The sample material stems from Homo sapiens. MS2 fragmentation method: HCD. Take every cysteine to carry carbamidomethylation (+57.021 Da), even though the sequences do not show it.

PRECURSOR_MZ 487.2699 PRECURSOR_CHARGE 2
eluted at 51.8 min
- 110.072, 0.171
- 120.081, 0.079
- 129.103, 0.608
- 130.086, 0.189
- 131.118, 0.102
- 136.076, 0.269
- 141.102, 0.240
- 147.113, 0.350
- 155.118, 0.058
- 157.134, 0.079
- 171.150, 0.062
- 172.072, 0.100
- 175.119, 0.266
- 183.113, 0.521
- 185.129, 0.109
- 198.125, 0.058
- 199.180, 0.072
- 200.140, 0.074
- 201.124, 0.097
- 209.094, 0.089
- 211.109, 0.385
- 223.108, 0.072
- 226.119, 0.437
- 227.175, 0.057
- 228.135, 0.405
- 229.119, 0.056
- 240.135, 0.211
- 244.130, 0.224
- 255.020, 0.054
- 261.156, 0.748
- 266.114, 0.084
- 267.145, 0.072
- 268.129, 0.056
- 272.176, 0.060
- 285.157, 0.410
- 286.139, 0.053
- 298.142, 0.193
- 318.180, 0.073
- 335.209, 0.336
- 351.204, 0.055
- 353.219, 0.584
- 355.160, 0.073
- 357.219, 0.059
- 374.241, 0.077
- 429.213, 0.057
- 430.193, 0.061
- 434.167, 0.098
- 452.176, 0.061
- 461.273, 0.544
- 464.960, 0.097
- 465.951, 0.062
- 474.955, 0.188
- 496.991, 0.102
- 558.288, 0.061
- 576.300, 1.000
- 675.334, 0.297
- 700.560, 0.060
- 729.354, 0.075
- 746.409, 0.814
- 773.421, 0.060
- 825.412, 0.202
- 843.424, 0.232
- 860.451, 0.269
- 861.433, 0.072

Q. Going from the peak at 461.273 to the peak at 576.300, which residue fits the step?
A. The separation is 115.027, consistent with aspartate (D) at residue mass 115.027.

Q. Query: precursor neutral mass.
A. First m/z − 1.00728, then × 2: 972.525 Da.

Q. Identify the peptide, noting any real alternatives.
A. LNGIDSINK (0.99)

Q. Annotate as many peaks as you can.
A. 147.11 = y1, 261.16 = y2, 374.24 = y3, 461.27 = y4, 576.30 = y5, 746.41 = y7, 860.45 = y8, 228.14 = b2, 285.16 = b3, 129.10 = y1-H2O, 130.09 = y1-NH3, 244.13 = y2-NH3, 558.29 = y5-H2O, 843.42 = y8-NH3, 211.11 = b2-NH3, 267.15 = b3-H2O, 268.13 = b3-NH3, 200.14 = a2, 172.07 = int. NG, 183.11 = int. SI-H2O, 201.12 = int. SI, 229.12 = int. ID, 286.14 = int. GID, 430.19 = int. DSIN